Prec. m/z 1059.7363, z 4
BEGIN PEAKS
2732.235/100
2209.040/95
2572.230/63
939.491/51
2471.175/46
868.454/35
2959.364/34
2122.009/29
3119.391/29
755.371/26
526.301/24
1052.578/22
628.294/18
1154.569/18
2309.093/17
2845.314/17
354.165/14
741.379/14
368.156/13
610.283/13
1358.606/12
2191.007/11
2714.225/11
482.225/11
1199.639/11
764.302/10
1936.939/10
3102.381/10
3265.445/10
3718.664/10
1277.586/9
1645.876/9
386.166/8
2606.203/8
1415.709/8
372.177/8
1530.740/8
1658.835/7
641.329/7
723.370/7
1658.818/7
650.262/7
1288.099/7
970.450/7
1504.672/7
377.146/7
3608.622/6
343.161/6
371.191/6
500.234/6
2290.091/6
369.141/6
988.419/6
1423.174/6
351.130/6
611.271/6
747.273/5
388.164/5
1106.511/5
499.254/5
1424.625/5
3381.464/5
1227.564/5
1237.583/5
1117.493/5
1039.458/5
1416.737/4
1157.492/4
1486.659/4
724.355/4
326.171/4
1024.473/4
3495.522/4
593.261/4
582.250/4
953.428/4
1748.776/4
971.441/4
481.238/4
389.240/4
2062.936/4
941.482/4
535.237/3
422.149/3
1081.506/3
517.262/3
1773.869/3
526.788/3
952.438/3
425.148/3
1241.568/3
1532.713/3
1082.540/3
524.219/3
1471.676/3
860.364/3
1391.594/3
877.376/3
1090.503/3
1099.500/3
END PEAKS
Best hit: EIEQQLNDFC[+57.0215]NLC[+57.0215]TYVSGQYDKDESFLALNDHLEK
Estimated confidence: confident, 99%
Also possible: nothing close
Monoisotopic mass: 4234.9100 Da | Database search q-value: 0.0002 | Source protein: Glucose-6-phosphate 1-dehydrogenase (BJF96_g4706, A0A2J8CK83) | Taxon: Verticillium dahliae | Order taken from the database: E1-E3, G18-Q19, E24-S25, L33-K35
Annotation: 2732.235 (y23) | 2209.040 (y19) | 2572.230 (y22) | 939.491 (y8) | 2471.175 (y21) | 868.454 (y7) | 2959.364 (y25) | 2122.009 (y18) | 3119.391 (y26) | 755.371 (y6) | 526.301 (y4) | 1052.578 (y9) | 628.294 (b5) | 1154.569 (y20++) | 2845.314 (y24) | 354.165 (b3-H2O) | 741.379 (b6) | 368.156 (int. EQQ-H2O) | 610.283 (b5-H2O) | 2191.007 (y19-H2O) | 2714.225 (y23-H2O) | 482.225 (b4-H2O) | 1199.639 (y10) | 1936.939 (y16) | 3102.381 (y26-NH3) | 3718.664 (y31-H2O) | 386.166 (int. EQQ) | 1415.709 (y12) | 372.177 (b3) | 1530.740 (y13) | 1658.835 (y14) | 641.329 (y5) | 723.370 (b6-H2O) | 970.450 (b8) | 1504.672 (b12) | 377.146 (int. NDF) | 3608.622 (y30) | 343.161 (int. LND) | 371.191 (int. IEQ) | 500.234 (b4) | 2290.091 (y20-H2O) | 1423.174 (y24++) | 611.271 (b5-NH3) | 388.164 (int. C[+57.0215]NL) | 499.254 (int. IEQQ) | 3381.464 (y28) | 1227.564 (y21-NH3++) | 1486.659 (b12-H2O) | 724.355 (b6-NH3) | 1024.473 (y17-NH3++) | 3495.522 (y29) | 953.428 (b8-NH3) | 389.240 (y3) | 535.237 (int. FC[+57.0215]NL) | 422.149 (int. FC[+57.0215]N) | 1773.869 (y15) | 526.788 (y9++) | 952.438 (b8-H2O) | 425.148 (int. C[+57.0215]TY) | 524.219 (int. C[+57.0215]TYV) | 1471.676 (y25-NH3++) | 1391.594 (b11) | 1099.500 (b9-H2O)

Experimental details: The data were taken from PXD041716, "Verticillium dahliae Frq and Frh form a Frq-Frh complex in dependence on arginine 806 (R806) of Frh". Species: Verticillium dahliae JR2. Sample details: strain: JR2; material: mycelium; medium: simulated xylem medium; time: 2 days; extract: GFP pull-down eluate. Peptides were produced with trypsin as the protease. The experiment used Q Exactive HF as its mass spectrometer. The peak lists were processed by MaxQuant, which moves fragments of known charge to their 1+ m/z.